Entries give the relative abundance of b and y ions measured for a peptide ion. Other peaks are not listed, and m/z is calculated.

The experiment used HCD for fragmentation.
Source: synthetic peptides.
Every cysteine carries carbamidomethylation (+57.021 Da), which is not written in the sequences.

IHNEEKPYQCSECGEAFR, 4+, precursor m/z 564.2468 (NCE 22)
175.119/6% = y1
197.116/3% = y3^2
251.150/8% = b2
261.637/2% = y4^2
290.148/11% = y5^2
312.143/1% = b5^2
322.187/19% = y2
365.193/1% = b3
370.163/53% = y6^2
376.190/4% = b6^2
380.521/7% = b9^3
393.224/67% = y3
424.717/1% = b7^2
433.864/5% = b10^3
434.685/3% = y7^2
462.875/3% = b11^3
478.201/1% = y8^2
494.236/3% = b4
505.889/15% = b12^3
522.267/25% = y4
544.570/1% = y13^3
558.216/1% = y9^2
559.233/6% = b13^3
570.278/19% = b9^2
578.240/2% = b14^3
579.289/100% = y5
621.254/4% = b15^3
623.278/6% = b5
644.933/1% = b16^3
650.293/38% = b10^2
668.612/1% = y16^3
693.809/32% = b11^2
714.299/1% = y17^3
739.319/58% = y6
751.373/2% = b6
758.330/94% = b12^2
838.346/18% = b13^2
866.856/17% = b14^2
868.362/9% = y7
931.378/5% = b15^2
955.394/1% = y8
966.896/1% = b16^2
1115.424/1% = y9
1139.548/1% = b9

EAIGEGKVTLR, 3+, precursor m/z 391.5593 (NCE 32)
175.119/38% = y1
288.203/11% = y2
308.711/5% = y5^2
337.221/37% = y6^2
389.251/51% = y3
401.743/6% = y7^2
430.253/100% = y8^2
486.795/14% = y9^2
488.319/80% = y4
616.414/10% = y5
673.436/37% = y6
802.478/3% = y7
859.500/12% = y8

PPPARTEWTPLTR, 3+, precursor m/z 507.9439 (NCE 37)
175.119/23% = y1
195.113/2% = b2
243.655/3% = y4^2
389.251/3% = y3
486.303/14% = y4
518.764/2% = b9^2
587.351/3% = y5
615.833/4% = y10^2
664.359/100% = y11^2
712.886/62% = y12^2
773.430/5% = y6
902.473/5% = y7
1003.521/3% = y8

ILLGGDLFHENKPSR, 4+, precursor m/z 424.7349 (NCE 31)
175.119/3% = y1
201.119/3% = y5^3
227.175/18% = b2
359.204/16% = y3
414.879/1% = y10^3
433.886/2% = y11^3
434.225/19% = y7^2
452.893/6% = y12^3
487.299/3% = y4
490.588/3% = y13^3
507.759/13% = y8^2
564.301/14% = y9^2
601.342/8% = y5
621.815/6% = y10^2
650.326/20% = y11^2
678.836/100% = y12^2
730.384/10% = y6
735.378/11% = y13^2
867.443/12% = y7
1014.512/3% = y8

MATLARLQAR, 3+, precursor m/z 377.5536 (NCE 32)
175.119/43% = y1
203.085/9% = b2
246.156/5% = y2
357.722/15% = y6^2
374.215/6% = y3
414.264/21% = y7^2
464.788/69% = y8^2
487.299/15% = y4
500.307/100% = y9^2
714.437/2% = y6

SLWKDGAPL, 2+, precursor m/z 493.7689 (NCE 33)
132.102/12% = y1
201.123/15% = b2
229.155/100% = y2
387.203/3% = b3
600.335/11% = y6
630.325/3% = b5
687.346/5% = b6
758.383/23% = b7
786.414/25% = y7